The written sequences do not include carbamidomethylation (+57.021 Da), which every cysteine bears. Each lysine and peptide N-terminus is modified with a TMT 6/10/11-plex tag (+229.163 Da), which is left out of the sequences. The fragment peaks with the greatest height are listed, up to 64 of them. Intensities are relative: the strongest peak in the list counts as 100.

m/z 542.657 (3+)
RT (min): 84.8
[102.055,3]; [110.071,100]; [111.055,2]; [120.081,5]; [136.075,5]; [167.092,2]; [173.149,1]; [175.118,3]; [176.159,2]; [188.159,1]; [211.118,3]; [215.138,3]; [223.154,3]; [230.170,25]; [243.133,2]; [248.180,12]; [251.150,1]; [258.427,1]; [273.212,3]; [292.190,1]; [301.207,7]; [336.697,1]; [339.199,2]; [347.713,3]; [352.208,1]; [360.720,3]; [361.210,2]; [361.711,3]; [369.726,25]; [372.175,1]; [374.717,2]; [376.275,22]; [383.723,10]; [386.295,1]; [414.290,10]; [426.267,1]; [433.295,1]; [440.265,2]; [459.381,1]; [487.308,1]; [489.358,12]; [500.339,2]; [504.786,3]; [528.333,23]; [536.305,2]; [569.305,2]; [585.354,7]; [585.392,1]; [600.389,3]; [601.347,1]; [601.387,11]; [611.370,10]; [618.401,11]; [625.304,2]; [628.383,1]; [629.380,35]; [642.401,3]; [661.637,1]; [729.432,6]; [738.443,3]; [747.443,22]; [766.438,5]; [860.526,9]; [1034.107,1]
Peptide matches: {"ALNTHIEELK": "firm"}
Elemental formula: C67[13C]8H126N16[15N]2O21 | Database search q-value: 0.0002 | Stretches of unproven order: none
Annotated peaks:
immonium E	102.055
immonium H	110.071
IE-CO internal	215.138
HI-CO internal	223.154
tag ion	230.170
IE internal	243.133
HI internal	251.150
a(1)	273.212
b(1)	301.207
IEE internal	372.175
b(5)-H2O²⁺	374.717
y(1)	376.275
b(5)²⁺	383.723
a(2)	386.295
b(2)	414.290
b(6)²⁺	440.265
y(2)	489.358
a(3)	500.339
b(7)²⁺	504.786
b(3)	528.333
b(8)²⁺	569.305
y(3)-H2O	600.389
a(4)	601.387
b(4)-H2O	611.370
y(3)	618.401
b(4)	629.380
y(4)-H2O	729.432
a(5)	738.443
y(4)	747.443
b(5)	766.438
y(5)	860.526

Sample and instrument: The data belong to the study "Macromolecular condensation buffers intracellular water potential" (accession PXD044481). Taxonomy: Mus musculus. Recorded for this sample: material: primary lung fibroblasts; tmt channels: control, hypoosmotic, hyperosmotic, low temperature, high temperature (duplicates) mixed in one run. Enzyme used for proteolysis: trypsin. Instrument: Q Exactive (fragmentation by HCD).